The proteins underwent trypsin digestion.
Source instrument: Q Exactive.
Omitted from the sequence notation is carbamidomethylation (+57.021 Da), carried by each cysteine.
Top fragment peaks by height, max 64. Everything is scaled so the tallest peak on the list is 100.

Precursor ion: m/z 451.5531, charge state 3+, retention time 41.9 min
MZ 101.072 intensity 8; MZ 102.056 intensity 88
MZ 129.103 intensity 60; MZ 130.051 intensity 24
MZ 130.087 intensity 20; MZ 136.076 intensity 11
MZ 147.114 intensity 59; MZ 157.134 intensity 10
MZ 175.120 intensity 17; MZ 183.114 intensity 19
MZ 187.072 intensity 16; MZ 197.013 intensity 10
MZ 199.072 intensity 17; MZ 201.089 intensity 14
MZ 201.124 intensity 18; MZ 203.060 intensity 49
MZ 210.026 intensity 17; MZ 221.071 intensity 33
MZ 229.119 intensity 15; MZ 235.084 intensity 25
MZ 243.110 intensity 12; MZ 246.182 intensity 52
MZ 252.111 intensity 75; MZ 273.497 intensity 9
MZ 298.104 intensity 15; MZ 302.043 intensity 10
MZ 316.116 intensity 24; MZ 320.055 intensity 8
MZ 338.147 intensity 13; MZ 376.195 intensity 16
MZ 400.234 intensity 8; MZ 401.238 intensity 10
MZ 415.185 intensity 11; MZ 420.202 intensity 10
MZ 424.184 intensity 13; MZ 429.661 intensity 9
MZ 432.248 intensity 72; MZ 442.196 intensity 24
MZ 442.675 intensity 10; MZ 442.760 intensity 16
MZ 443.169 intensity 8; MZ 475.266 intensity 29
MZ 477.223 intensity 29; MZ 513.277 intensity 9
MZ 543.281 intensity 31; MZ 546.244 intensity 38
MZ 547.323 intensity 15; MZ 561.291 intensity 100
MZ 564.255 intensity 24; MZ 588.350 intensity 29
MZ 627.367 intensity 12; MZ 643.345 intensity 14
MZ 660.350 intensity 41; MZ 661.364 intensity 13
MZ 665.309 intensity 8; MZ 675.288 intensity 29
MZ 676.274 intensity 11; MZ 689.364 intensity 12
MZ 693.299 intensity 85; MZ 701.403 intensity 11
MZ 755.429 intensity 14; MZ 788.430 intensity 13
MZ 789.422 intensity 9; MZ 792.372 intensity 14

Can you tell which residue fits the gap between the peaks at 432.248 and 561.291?
With a residue mass of 129.043, glutamate (E) matches the gap of 129.043.

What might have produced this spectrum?
NHPAGSEVEGEVK
Est. probability: 99%

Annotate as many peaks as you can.
102.056	imm(E)
129.103	y1-H2O
130.087	y1-NH3
147.114	y1
187.072	int. EG
201.124	int. EV-CO
229.119	int. EV
235.084	b2-NH3
246.182	y2
252.111	b2
298.104	int. EGE-H2O
316.116	int. EGE
338.147	b7-H2O^2
415.185	int. EVEG
420.202	b4
432.248	y4
442.196	int. PAGSE
477.223	b5
543.281	y5-H2O
546.244	b6-H2O
561.291	y5
564.255	b6
675.288	b7-H2O
676.274	b7-NH3
693.299	b7
792.372	b8